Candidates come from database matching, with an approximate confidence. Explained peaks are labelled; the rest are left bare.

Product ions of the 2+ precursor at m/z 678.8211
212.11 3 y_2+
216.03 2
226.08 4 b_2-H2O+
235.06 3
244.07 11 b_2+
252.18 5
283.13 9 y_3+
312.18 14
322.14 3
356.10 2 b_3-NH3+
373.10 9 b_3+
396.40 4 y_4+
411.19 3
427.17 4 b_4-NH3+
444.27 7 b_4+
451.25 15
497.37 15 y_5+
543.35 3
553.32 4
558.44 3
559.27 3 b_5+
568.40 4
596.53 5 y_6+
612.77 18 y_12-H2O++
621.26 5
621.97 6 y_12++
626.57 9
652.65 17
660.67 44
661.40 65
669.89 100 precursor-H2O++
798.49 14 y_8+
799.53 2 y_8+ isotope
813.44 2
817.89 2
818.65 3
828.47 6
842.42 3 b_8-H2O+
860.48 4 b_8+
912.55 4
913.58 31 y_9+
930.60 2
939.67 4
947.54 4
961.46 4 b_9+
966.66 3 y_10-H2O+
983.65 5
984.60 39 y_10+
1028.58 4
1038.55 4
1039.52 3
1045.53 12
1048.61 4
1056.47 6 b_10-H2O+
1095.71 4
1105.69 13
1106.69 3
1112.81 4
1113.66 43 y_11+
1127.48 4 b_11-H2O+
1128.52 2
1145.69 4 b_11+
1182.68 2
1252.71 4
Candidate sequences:
1. NEEADDSVTIAGK[+8.0142], 0.99
PTMs: a heavy SILAC label on K13
Elemental formula: C48[13C]6H89N13[15N]2O25
Precursor mass error: -1.4 ppm
Share of listed intensity explained: 55%
Bond coverage: 10 of 12
Source protein: Diaminopimelate decarboxylase (lysA, A0A0H3KCP4)
Species: Staphylococcus aureus

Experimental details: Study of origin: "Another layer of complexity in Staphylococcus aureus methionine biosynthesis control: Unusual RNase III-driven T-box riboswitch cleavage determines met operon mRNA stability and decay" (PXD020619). Organism: Staphylococcus aureus subsp. aureus str. Newman. Sample conditions: strain: Newman; material: cells; medium: chemically defined medium without methionine; treatment: methionine addition after methionine deprivation; dose: 10 mM methionine. The proteins had been digested by trypsin. Fragment tolerance: 0.5 m/z.